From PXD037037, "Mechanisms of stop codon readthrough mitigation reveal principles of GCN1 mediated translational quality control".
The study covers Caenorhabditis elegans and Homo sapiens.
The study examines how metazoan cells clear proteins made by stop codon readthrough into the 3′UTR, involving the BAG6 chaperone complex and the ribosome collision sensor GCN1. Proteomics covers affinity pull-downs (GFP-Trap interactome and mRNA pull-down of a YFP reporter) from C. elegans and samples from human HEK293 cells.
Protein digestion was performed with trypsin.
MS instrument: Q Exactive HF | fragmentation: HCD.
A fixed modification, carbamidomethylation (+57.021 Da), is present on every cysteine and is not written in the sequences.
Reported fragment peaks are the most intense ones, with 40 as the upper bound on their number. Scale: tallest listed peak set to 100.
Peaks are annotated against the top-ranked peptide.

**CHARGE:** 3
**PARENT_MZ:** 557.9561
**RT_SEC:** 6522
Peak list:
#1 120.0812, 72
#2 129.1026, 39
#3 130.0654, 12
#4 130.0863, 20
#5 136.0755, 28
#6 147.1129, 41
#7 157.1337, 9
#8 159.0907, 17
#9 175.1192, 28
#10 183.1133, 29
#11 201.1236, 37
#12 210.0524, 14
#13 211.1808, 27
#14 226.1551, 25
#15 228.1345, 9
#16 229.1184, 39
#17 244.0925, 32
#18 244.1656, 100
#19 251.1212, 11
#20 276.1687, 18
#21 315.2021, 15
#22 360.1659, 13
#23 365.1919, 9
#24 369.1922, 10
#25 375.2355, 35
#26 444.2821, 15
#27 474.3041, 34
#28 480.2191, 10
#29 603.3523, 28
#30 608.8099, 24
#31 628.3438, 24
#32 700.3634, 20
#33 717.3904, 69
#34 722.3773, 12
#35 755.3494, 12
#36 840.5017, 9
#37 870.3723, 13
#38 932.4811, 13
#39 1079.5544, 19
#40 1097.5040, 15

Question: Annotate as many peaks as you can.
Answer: y(1) +K 147.11; y(2) +P 244.17; y(3) +A 315.20; y(8) 932.48; y(9) +F 1079.55; y(10)^2 +H 608.81; y(13)^2 +AGV 722.38; b(2) +LD 229.12; y(1)-H2O 129.10; y(1)-NH3 130.09; y(2)-H2O 226.16; a(2) 201.12; internal AGV 228.13; internal DAG 244.09; internal AGVH 365.19; imm(F) 120.08

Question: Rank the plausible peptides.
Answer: LDAGVHFNEVQFAPK
Confidence in the match: 0.99

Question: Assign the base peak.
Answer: You are looking at y(2) at m/z 244.1656, which corresponds to the last 2 residues (PK), charge 1+.

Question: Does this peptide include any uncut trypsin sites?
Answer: No missed sites.

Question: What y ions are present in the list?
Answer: y1, y2, y3, y8, y9, y10 and y13.